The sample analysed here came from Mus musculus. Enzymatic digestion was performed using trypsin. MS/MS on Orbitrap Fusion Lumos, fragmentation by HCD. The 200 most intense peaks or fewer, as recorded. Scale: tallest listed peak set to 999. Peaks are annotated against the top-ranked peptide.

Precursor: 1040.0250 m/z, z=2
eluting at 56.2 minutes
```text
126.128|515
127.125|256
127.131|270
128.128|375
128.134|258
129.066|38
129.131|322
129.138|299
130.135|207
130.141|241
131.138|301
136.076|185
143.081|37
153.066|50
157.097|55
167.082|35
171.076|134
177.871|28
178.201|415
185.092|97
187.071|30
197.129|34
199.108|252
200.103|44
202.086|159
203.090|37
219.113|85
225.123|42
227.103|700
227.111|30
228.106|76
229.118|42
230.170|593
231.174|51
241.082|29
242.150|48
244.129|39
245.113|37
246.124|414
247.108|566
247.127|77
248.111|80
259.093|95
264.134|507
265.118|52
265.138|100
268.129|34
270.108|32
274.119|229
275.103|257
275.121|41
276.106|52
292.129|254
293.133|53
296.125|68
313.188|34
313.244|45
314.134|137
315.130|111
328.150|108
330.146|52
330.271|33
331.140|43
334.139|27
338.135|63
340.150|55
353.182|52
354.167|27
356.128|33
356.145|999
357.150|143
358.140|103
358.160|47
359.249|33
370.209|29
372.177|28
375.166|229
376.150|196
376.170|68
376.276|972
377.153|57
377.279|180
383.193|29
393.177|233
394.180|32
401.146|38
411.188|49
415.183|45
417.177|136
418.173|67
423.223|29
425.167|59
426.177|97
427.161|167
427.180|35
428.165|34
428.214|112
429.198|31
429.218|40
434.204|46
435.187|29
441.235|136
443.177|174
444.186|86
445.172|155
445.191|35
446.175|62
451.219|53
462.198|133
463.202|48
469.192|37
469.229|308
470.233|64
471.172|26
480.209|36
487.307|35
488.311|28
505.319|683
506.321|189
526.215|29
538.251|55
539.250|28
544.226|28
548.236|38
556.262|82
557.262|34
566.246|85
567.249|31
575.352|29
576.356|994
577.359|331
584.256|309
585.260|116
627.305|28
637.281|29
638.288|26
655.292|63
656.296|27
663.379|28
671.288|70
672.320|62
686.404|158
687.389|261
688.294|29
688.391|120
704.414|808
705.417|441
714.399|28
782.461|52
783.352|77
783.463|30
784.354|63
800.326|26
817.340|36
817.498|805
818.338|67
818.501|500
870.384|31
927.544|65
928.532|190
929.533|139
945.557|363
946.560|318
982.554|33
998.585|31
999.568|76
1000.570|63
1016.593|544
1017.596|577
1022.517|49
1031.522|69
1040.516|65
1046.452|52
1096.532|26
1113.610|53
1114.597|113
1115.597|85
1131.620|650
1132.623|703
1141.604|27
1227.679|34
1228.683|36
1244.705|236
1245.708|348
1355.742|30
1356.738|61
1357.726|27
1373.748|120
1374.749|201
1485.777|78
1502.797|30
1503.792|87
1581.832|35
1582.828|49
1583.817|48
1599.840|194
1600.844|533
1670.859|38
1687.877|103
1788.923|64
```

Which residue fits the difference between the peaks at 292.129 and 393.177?
The distance between the peaks is 101.048, which fits the residue mass of threonine (T), 101.048.

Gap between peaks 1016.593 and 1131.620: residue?
Measured gap 115.027 versus residue mass 115.027: a match to aspartate (D).

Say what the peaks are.
126.13 [reporter]; 127.13 [reporter]; 127.13 [reporter]; 128.13 [reporter]; 128.13 [reporter]; 129.13 [reporter]; 129.14 [reporter]; 130.14 [reporter]; 130.14 [reporter]; 131.14 [reporter]; 136.08 [imm Y]; 157.10 [internal-SP-CO]; 167.08 [internal-SP-H2O]; 185.09 [internal-SP]; 187.07 [internal-DA]; 199.11 [internal-PE-CO]; 200.10 [internal-AQ]; 227.10 [internal-PE]; 228.11 [internal-PE isotope]; 229.12 [internal-ID]; 230.17 [intact tag]; 231.17 [intact tag isotope]; 241.08 [internal-EE-H2O]; 242.15 [internal-QL]; 247.11 [internal-YT-H2O]; 248.11 [internal-YT-H2O isotope]; 259.09 [internal-EE]; 264.13 [a2]; 265.12 [internal-YT]; 265.14 [a2 isotope]; 274.12 [b2-H2O]; 275.10 [b2-NH3]; 275.12 [b2-H2O isotope]; 276.11 [b2-NH3 isotope]; 292.13 [b2]; 293.13 [b2 isotope]; 296.13 [internal-SPE-H2O]; 313.19 [internal-AQL]; 314.13 [internal-SPE]; 315.13 [internal-DAQ]; 338.14 [internal-PEE-H2O]; 340.15 [internal-EID-H2O]; 354.17 [internal-EEI-H2O]; 356.15 [internal-PEE]; 357.15 [internal-PEE isotope]; 358.16 [internal-EID]; 359.25 [y1-NH3]; 370.21 [internal-QLQ]; 372.18 [internal-EEI]; 375.17 [b3-H2O]; 376.15 [b3-NH3]; 376.17 [b3-H2O isotope]; 376.28 [y1]; 377.15 [b3-NH3 isotope]; 377.28 [y1 isotope]; 393.18 [b3]; 394.18 [b3 isotope]; 415.18 [internal-TSPE]; 428.21 [internal-IDAQ]; 429.20 [internal-EIDA]; 429.22 [internal-IDAQ isotope]; 443.18 [internal-SPEE]; 462.20 [b4-H2O]; 463.20 [b4-H2O isotope]; 469.23 [internal-PEEI]; 470.23 [internal-PEEI isotope]; 480.21 [b4]; 487.31 [y2-H2O]; 505.32 [y2]; 506.32 [y2 isotope]; 576.36 [y3]; 577.36 [y3 isotope]; 584.26 [internal-PEEID]; 585.26 [internal-PEEID isotope]; 655.29 [internal-PEEIDA]; 656.30 [internal-PEEIDA isotope]; 686.40 [y4-H2O]; 688.29 [b6-H2O]; 704.41 [y4]; 705.42 [y4 isotope]; 817.34 [b7-H2O]; 817.50 [y5]; 818.50 [y5 isotope]; 927.54 [y6-H2O]; 928.53 [y6-NH3]; 929.53 [y6-NH3 isotope]; 945.56 [y6]; 946.56 [y6 isotope]; 998.59 [y7-H2O]; 999.57 [y7-NH3]; 1000.57 [y7-NH3 isotope]; 1016.59 [y7]; 1017.60 [y7 isotope]; 1031.52 [precursor-NH3++]; 1113.61 [y8-H2O]; 1114.60 [y8-NH3]; 1115.60 [y8-NH3 isotope]; 1131.62 [y8]; 1132.62 [y8 isotope]; 1227.68 [y9-NH3]; 1228.68 [y9-NH3 isotope]; 1244.71 [y9]; 1245.71 [y9 isotope]; 1355.74 [y10-H2O]; 1373.75 [y10]; 1485.78 [y11-NH3]; 1502.80 [y11]; 1581.83 [y12-H2O]; 1582.83 [y12-NH3]; 1599.84 [y12]

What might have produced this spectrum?
  QYTSPEEIDAQLQAEK(+229.16), probability 0.99

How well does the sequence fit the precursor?
The theoretical m/z is 1040.0258, which gives an error of -0.8 ppm.

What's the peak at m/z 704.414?
mz=704.414; ion=y4; description=the last 4 residues (QAEK), charge 1+

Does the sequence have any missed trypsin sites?
No.

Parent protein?
28 kDa heat- and acid-stable phosphoprotein (Pdap1, Q3UHX2), residues 16 to 31.